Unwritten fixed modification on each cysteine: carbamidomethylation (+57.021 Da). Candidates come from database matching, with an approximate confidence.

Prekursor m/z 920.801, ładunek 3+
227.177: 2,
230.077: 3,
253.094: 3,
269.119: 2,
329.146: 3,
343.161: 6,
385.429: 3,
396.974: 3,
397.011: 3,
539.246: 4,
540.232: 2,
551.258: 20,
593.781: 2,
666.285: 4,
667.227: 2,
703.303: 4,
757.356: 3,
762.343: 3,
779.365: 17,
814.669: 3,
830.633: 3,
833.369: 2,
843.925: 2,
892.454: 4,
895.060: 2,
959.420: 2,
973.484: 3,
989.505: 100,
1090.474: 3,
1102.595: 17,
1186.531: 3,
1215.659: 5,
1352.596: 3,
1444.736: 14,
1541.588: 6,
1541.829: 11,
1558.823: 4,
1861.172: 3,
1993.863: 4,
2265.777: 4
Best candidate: QEAIDYANANLLNDILPILDNFDR
P(correct): 90%
Monoisotopic mass: 2759.3766 Da
Share of listed intensity explained: 75%
Cleavages seen: 10 of 23
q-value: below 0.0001
From protein: Protein GrpE (grpE, A0A0B7GTD2)
Location: 83-106
Order taken from the database: Q1-A3, I4-N10, N13-D14, N21-R24
Ions assigned: 551.258 -> y4, 666.285 -> y5, 779.365 -> y6, 892.454 -> y7, 989.505 -> y8, 1102.595 -> y9, 1215.659 -> y10, 1444.736 -> y12, 329.146 -> b3, 1090.474 -> b10, 762.343 -> y6-NH3, 539.246 -> b5-H2O, 540.232 -> b5-NH3, 703.303 -> b6-NH3, 959.420 -> b9-NH3, 1186.531 -> b11-NH3, 227.177 -> internal LL, 230.077 -> internal ND, 343.161 -> internal LND

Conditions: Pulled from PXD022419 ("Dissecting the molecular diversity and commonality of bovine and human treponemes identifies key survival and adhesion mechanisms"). Experimental condition: organism: Treponema phagedenis; material: cell pellet. Peptides were generated by digestion with trypsin. MS/MS acquired on Q Exactive.